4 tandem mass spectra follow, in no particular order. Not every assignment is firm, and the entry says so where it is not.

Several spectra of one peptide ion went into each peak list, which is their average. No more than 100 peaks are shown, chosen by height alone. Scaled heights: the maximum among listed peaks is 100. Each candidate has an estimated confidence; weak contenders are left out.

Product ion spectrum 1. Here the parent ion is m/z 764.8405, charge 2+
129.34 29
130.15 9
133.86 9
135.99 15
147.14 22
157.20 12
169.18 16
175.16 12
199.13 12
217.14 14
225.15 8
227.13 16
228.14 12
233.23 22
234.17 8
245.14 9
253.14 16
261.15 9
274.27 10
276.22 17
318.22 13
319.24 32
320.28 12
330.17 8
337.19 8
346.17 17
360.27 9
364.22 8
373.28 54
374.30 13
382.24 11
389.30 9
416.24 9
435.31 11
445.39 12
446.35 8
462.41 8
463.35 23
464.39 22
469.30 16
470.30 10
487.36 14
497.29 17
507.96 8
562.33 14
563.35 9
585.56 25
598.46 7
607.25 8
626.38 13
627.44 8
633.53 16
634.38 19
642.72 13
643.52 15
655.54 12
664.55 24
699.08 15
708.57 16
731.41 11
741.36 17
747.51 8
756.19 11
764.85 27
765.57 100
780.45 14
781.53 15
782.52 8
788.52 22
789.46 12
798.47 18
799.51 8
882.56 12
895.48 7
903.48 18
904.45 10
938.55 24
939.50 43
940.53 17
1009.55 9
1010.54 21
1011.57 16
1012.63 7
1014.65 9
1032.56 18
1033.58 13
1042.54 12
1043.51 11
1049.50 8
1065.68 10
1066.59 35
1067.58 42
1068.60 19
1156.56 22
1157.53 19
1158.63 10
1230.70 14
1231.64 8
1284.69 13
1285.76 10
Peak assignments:
- 147.14: y1 +K
- 276.22: y2 +E
- 373.28: y3 +P
- 487.36: y4 +N
- 634.38: y5 +F
- 731.41: y6 +P
- 788.52: y7 +G
- 903.48: y8 +D
- 1032.56: y9 +E
- 585.56: y10^2+ +H
- 1284.69: y11 +D
- 708.57: y12^2+ +M
- 245.14: b2 +IM
- 360.27: b3 +D
- 497.29: b4 +H
- 626.38: b5 +E
- 741.36: b6 +D
- 798.47: b7 +G
- 895.48: b8 +P
- 1042.54: b9 +F
- 1156.56: b10 +N
- 227.13: b2-H2O
- 780.45: b7-H2O
- 217.14: a2
- 469.30: a4 or y4-H2O
- 756.19: precursor-H2O^2+
- 374.30: y3 isotope
- 789.46: y7 isotope
- 799.51: b7 isotope
- 904.45: y8 isotope
- 1033.58: y9 isotope
- 1157.53: b10 isotope
- 1285.76: y11 isotope
Call: IMDHEDGPFNPEK
Estimated probability: 0.99

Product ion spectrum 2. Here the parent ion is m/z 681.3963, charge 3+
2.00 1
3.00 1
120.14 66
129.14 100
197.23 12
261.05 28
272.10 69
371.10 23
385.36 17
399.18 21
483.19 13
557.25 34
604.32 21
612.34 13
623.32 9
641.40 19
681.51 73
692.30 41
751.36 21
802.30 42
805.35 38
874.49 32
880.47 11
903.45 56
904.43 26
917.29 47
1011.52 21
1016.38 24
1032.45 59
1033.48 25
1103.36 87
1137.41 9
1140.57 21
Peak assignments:
- 604.32: y5
- 903.45: y8 +VIS
- 1032.45: y9 +E
- 385.36: b7^2+
- 129.14: y1-H2O
- 623.32: b6-NH3
- 751.36: b7-H2O
- 880.47: b8-NH3
- 612.34: a6
- 904.43: y8 isotope
- 1033.48: y9 isotope
Call: KLTALLEQLEVISEAEKK
Estimated probability: 0.60

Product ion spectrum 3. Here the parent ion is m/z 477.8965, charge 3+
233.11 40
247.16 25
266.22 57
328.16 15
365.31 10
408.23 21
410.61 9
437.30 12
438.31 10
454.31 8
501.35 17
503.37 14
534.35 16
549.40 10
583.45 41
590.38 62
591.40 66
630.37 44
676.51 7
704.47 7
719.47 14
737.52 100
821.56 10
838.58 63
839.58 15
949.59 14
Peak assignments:
- 583.45: y5
- 737.52: y7 +GP
- 838.58: y8 +T
- 233.11: b4^2+
- 266.22: y2-H2O
- 365.31: y3-H2O
- 719.47: y7-H2O
- 821.56: y8-NH3
- 949.59: y9-H2O
- 437.30: a4
- 839.58: y8 isotope
Call: GEYDETGPSIVHK
Estimated probability: 0.90

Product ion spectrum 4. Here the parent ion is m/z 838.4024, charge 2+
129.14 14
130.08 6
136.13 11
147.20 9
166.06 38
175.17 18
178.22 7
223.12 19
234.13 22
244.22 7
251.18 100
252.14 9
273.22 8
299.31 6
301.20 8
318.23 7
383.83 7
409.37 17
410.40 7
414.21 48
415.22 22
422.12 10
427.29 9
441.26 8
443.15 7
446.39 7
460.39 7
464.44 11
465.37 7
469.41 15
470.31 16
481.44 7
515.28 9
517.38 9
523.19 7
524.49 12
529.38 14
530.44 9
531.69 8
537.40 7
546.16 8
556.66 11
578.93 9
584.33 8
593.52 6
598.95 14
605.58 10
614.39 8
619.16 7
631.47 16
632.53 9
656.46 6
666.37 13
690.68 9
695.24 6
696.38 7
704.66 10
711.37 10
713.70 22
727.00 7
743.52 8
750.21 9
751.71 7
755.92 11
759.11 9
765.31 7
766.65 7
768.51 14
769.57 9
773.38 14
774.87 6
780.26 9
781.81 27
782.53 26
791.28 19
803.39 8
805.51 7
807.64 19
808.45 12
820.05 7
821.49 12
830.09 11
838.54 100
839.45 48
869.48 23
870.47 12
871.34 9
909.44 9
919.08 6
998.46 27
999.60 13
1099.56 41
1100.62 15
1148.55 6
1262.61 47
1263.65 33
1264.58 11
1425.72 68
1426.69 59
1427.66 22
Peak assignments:
- 175.17: y1 +R
- 460.39: y3 +WV
- 517.38: y4 +G
- 631.47: y5 +N
- 768.51: y6 +H
- 869.48: y7 +T
- 998.46: y8 +E
- 1099.56: y9 +T
- 1262.61: y10 +Y
- 1425.72: y11 +Y
- 781.81: y12^2+ +H
- 251.18: b2 +IH
- 414.21: b3 +Y
- 614.39: y5-NH3
- 223.12: a2
- 136.13: Imm-Y
- 769.57: y6 isotope
- 870.47: y7 isotope
- 999.60: y8 isotope
- 1100.62: y9 isotope
- 1263.65: y10 isotope
- 1426.69: y11 isotope
Call: IHYYTETHNGWVR
Estimated probability: 0.99

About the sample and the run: Organism(s): Zea mays. Note that fragmentation was by HCD. Low-resolution MS/MS; allow 0.5 m/z on fragment masses.